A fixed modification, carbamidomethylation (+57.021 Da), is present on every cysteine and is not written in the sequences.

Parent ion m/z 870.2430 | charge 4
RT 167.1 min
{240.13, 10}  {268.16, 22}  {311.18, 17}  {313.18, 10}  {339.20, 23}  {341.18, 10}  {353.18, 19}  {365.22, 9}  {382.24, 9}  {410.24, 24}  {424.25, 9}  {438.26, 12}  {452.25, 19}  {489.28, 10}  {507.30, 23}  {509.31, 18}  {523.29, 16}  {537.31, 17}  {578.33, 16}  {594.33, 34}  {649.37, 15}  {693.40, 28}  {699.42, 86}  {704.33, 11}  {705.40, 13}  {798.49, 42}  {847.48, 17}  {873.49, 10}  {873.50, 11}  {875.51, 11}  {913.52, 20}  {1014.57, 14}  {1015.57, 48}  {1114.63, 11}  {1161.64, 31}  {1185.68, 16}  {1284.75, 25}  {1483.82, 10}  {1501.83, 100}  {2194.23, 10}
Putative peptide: AAPAPVAAPTPAVAVPSPAVAAVPSGVFTDVPISNIR (good)
PTMs: none
Molecular formula: C159H257N41O46
Mass error: +11.4 ppm
Matched intensity: 72%
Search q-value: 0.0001
Precursor neutral mass: 3476.943 Da
Stretches of unproven order: A1-P3, P5-V6, P9-T10, P11-A12, P16-V23, P24-V27, P32-I33, S34-R37
Peak assignments:
* 1501.83 = y14
* 699.42 = y6
* 1015.57 = b12
* 798.49 = y7
* 1161.64 = y10
* 1284.75 = b15
* 410.24 = int(PAVAA)
* 507.30 = b6
* 913.52 = y8
* 353.18 = int(PSPA)
* 452.25 = int(PSPAV)
* 311.18 = b4
* 847.48 = b10
* 537.31 = int(PVAAPT)
* 523.29 = int(PSPAVA)
* 1185.68 = b14
* 578.33 = b7
* 649.37 = b8
* 1014.57 = y9
* 1114.63 = b13
* 240.13 = b3
* 1483.82 = y14-H2O
* 489.28 = y4
* 2194.23 = y22

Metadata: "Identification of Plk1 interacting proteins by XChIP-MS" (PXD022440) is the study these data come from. The specimen is from Xenopus laevis. The sample: material: chromatin immunoprecipitate from sperm nuclei replicated in egg extract; extract: formaldehyde cross-linked chromatin immunoprecipitation, in-gel tryptic digest. Peptides were generated by digestion with trypsin. Analysis was carried out on TripleTOF 4600.